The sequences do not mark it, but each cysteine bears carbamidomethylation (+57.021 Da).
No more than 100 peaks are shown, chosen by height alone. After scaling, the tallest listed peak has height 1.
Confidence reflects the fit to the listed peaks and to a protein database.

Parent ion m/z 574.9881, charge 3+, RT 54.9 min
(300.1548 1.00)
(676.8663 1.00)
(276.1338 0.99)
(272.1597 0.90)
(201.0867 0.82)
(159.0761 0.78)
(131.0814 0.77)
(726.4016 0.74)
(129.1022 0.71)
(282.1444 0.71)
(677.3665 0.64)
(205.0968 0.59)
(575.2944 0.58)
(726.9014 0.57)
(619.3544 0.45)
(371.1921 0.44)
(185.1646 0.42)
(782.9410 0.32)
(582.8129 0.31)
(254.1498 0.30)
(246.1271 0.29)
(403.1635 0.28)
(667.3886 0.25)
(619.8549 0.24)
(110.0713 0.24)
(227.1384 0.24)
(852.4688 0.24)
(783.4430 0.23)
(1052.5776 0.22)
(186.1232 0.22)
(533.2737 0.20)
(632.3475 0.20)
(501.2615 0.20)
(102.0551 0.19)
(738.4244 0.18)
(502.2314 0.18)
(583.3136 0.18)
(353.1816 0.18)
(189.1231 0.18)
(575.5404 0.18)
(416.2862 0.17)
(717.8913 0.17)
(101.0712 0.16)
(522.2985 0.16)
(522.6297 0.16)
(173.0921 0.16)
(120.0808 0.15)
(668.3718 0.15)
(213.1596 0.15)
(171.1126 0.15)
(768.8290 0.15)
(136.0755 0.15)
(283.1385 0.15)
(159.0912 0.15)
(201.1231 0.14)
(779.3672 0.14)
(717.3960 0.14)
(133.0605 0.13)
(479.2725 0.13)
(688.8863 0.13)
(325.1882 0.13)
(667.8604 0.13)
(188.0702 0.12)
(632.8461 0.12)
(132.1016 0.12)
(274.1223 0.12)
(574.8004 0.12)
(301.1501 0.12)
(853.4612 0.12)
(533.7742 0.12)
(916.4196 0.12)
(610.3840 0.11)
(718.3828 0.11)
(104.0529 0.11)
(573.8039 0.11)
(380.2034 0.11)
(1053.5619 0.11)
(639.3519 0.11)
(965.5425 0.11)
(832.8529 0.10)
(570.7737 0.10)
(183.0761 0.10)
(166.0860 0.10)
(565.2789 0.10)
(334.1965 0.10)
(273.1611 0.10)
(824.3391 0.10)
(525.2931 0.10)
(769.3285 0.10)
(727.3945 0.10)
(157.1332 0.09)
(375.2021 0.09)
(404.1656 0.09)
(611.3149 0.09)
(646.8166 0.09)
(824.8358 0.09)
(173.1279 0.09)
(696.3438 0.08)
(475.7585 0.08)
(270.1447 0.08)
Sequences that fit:
#1 SALVDGKSINAGGHKVGL	secure, 99%
Modified residues: none
Elemental formula: C74H127N23O24
Precursor error: +0.0 ppm
Bond coverage: 13 of 17
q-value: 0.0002
Source protein: Non-selective voltage-gated ion channel VDAC2 (VDAC2, P45880)
Protein positions: 271-288
Species: Homo sapiens
Observed mass: 1721.942 Da
Assigned peaks: 676.8663 y14 2+, 272.1597 b3, 159.0761 b2, 131.0814 a2, 726.4016 y15 2+, 677.3665 y14 2+ isotope, 726.9014 y15 2+ isotope, 619.3544 y13 2+, 371.1921 b8-NH3 2+, 782.9410 y16 2+, 254.1498 b3-H2O, 667.3886 y7, 619.8549 y13 2+ isotope, 110.0713 H immonium, 852.4688 y9, 783.4430 y16 2+ isotope, 1052.5776 y11, 738.4244 y8, 189.1231 y2, 416.2862 y4, 717.8913 y15-NH3 2+, 522.2985 y16 3+, 522.6297 y16 3+ isotope, 171.1126 y2-H2O, 717.3960 y15-H2O 2+, 667.8604 y14-H2O 2+, 132.1016 y1, 301.1501 internal-DGK, 718.3828 b15 2+, 380.2034 internal-GGHK, 965.5425 y10, 334.1965 y7 2+, 273.1611 b3 isotope

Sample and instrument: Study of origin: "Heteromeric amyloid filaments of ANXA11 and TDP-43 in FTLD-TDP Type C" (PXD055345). Sample organism: Homo sapiens. Sample details: material: prefrontal cortex, sarkosyl-insoluble filament extract; clinical group: FTLD-TDP type C; extract: sarkosyl-insoluble, chymotrypsin digest; fraction: 1. Enzymatic digestion was performed using chymotrypsin. Mass spectrometer: Q Exactive Plus. Fragmentation method: HCD.